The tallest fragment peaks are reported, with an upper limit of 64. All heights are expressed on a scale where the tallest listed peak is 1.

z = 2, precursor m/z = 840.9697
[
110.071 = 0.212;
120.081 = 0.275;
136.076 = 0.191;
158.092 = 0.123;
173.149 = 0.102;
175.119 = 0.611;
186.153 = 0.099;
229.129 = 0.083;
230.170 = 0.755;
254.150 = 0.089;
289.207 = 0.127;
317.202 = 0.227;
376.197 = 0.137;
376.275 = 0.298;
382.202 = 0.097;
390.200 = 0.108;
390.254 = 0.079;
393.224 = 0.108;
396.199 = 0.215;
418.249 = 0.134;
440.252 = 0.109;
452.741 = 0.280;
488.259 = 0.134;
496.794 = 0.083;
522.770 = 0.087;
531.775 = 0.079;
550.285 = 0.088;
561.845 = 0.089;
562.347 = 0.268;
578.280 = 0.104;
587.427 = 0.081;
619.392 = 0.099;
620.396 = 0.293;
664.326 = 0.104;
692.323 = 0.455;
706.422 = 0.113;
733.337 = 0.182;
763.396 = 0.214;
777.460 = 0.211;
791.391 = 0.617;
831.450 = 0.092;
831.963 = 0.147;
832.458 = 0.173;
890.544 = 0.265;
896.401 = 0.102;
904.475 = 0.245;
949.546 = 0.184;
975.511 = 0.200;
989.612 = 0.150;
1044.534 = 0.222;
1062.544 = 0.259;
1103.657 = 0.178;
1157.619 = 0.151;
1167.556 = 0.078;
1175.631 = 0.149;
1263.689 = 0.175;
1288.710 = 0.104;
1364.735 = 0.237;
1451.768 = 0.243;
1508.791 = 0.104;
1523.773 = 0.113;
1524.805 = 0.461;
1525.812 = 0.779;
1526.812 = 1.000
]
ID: [TMT6plex]-STC[Carbamidomethyl]NVIASLIFAR 0.99
Mass error: +1.0 ppm | Share of listed intensity explained: 54% | Backbone bonds with an ion: 11 of 12 | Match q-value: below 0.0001 | Stretches of unproven order: F11-A12
Annotation:
[
110.071 = 0.212 <?>;
120.081 = 0.275 <immonium F>;
136.076 = 0.191 <?>;
158.092 = 0.123 <y1-NH3>;
173.149 = 0.102 <?>;
175.119 = 0.611 <y1>;
186.153 = 0.099 <?>;
229.129 = 0.083 <y2-NH3>;
230.170 = 0.755 <cleaved tag>;
254.150 = 0.089 <?>;
289.207 = 0.127 <a1>;
317.202 = 0.227 <b1>;
376.197 = 0.137 <y3-NH3>;
376.275 = 0.298 <?>;
382.202 = 0.097 <?>;
390.200 = 0.108 <?>;
390.254 = 0.079 <a2>;
393.224 = 0.108 <y3>;
396.199 = 0.215 <?>;
418.249 = 0.134 <b2>;
440.252 = 0.109 <?>;
452.741 = 0.280 <?>;
488.259 = 0.134 <?>;
496.794 = 0.083 <?>;
522.770 = 0.087 <?>;
531.775 = 0.079 <?>;
550.285 = 0.088 <a3>;
561.845 = 0.089 <?>;
562.347 = 0.268 <?>;
578.280 = 0.104 <b3>;
587.427 = 0.081 <?>;
619.392 = 0.099 <y5>;
620.396 = 0.293 <?>;
664.326 = 0.104 <a4>;
692.323 = 0.455 <b4>;
706.422 = 0.113 <y6>;
733.337 = 0.182 <?>;
763.396 = 0.214 <a5>;
777.460 = 0.211 <y7>;
791.391 = 0.617 <b5>;
831.450 = 0.092 <?>;
831.963 = 0.147 <parent-H2O++>;
832.458 = 0.173 <parent-NH3++>;
890.544 = 0.265 <y8>;
896.401 = 0.102 <?>;
904.475 = 0.245 <b6>;
949.546 = 0.184 <?>;
975.511 = 0.200 <b7>;
989.612 = 0.150 <y9>;
1044.534 = 0.222 <b8-H2O>;
1062.544 = 0.259 <b8>;
1103.657 = 0.178 <y10>;
1157.619 = 0.151 <b9-H2O>;
1167.556 = 0.078 <?>;
1175.631 = 0.149 <b9>;
1263.689 = 0.175 <y11>;
1288.710 = 0.104 <b10>;
1364.735 = 0.237 <y12>;
1451.768 = 0.243 <?>;
1508.791 = 0.104 <?>;
1523.773 = 0.113 <?>;
1524.805 = 0.461 <?>;
1525.812 = 0.779 <?>;
1526.812 = 1.000 <?>
]

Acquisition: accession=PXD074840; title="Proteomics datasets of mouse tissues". Sample species: Mus musculus. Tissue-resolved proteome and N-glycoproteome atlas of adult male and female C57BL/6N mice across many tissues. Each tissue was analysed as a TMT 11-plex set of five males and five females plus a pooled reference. Sample conditions: strain: C57BL/6N; sex: male and female mixed in TMT set. Digested with trypsin. Mass spectrometer Orbitrap Exploris 240, fragmentation HCD.